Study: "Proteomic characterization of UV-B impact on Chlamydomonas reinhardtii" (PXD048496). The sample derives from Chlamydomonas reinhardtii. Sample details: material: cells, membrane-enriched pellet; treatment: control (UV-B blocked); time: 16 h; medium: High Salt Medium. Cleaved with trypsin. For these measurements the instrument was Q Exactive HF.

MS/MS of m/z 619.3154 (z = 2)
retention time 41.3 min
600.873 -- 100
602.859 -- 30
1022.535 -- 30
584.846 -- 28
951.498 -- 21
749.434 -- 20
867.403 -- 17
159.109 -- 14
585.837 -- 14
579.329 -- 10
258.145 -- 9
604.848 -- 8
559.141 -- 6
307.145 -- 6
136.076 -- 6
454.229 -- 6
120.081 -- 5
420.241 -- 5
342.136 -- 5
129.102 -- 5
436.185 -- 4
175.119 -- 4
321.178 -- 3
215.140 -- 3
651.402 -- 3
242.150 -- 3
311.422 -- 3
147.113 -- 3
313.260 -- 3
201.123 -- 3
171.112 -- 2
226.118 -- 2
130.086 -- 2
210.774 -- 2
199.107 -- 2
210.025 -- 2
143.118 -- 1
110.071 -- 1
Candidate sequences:
* SVAIFNGLEC(cam)K, 90%
PTMs: carbamidomethylation on C10
Theoretical neutral mass: 1236.6173 Da
Precursor mass error: -0.8 ppm
Bond coverage: 5 of 10
Source protein: Histone deacetylase interacting domain-containing protein (CHLRE_03g180800v5, A0A2K3DXQ9)
Position in protein: 1107-1117
Protein's organism: Chlamydomonas reinhardtii
Precursor neutral mass: 1236.616 Da
Residues the ladder does not order: S1-A3, F5-L8
Ions assigned:
ion	m/z
y7	867.403
b3	258.145
y2	307.145
Imm-F	120.081
y1-H2O	129.102
y3	436.185
y1	147.113
y1-NH3	130.086